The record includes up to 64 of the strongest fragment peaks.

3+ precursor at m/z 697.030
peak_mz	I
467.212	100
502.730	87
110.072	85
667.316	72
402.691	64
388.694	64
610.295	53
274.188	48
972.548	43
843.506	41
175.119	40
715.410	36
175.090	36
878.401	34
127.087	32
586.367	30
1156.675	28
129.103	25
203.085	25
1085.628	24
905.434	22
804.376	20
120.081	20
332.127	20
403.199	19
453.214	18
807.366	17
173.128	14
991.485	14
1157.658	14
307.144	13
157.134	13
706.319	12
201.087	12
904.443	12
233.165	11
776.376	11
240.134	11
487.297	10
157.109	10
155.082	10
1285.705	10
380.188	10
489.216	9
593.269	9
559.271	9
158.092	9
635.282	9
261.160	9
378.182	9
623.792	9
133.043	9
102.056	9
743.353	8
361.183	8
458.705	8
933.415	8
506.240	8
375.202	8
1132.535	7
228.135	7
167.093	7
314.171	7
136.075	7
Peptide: RGPPSDGHEALEKEVQALR, probability 99%
Modified residues: none
Molecular formula: C88H145N29O30
Share of listed intensity explained: 61%
From protein: TRIO and F-actin-binding protein (TRIOBP, Q9H2D6)
Protein's organism: Homo sapiens
Measured neutral mass: 2088.068 Da
Marked peaks: 175.119: y1 | 487.297: y4 | 586.367: y5 | 715.410: y6 | 843.506: y7 | 972.548: y8 | 1085.628: y9 | 1156.675: y10 | 1285.705: y11 | 610.295: b6 | 667.316: b7 | 804.376: b8 | 402.691: b8++ | 933.415: b9 | 467.212: b9++ | 502.730: b10++ | 559.271: b11++ | 623.792: b12++ | 157.109: y1-H2O | 158.092: y1-NH3 | 593.269: b6-NH3 | 743.353: b14-H2O++ | 776.376: a8 | 127.087: internal GP-CO | 155.082: internal GP | 201.087: internal EA | 228.135: internal VQ | 314.171: internal EAL | 102.056: Imm-E | 110.072: Imm-H

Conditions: The sample originates from Homo sapiens. Peptides were generated by digestion with trypsin. Dissociation method: HCD.